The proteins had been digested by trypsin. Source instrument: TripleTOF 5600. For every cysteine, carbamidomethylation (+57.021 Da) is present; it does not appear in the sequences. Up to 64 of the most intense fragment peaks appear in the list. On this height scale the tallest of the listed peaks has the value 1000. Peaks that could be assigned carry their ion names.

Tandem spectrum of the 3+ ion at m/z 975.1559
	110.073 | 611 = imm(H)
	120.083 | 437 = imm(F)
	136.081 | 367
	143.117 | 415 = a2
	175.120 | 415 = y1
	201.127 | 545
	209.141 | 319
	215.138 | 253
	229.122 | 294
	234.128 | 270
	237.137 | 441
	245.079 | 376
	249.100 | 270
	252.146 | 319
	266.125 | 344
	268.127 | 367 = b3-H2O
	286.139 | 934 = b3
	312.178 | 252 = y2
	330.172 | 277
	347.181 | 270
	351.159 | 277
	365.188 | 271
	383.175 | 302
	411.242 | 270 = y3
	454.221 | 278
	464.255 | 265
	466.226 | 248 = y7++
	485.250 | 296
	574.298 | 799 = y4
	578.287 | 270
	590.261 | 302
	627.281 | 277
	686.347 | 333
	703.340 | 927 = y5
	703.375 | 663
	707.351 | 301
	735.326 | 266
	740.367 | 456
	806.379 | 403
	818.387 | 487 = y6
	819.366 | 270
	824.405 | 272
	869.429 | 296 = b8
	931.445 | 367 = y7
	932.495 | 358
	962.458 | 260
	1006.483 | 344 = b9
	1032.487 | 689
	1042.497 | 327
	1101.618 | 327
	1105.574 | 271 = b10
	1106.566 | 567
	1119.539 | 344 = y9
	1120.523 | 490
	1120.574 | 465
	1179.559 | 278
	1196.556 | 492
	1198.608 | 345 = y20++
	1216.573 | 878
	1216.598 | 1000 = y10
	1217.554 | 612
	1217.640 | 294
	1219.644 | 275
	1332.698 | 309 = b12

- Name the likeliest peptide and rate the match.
  GLDIENVQHVINFDLPSTIDEYVHR
Reliability: very high

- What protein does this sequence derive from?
  ATP-dependent RNA helicase DDX4 (Ddx4, Q61496), residues 576 to 600.

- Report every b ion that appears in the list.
  b3, b8, b9, b10 and b12.

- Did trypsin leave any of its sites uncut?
  No.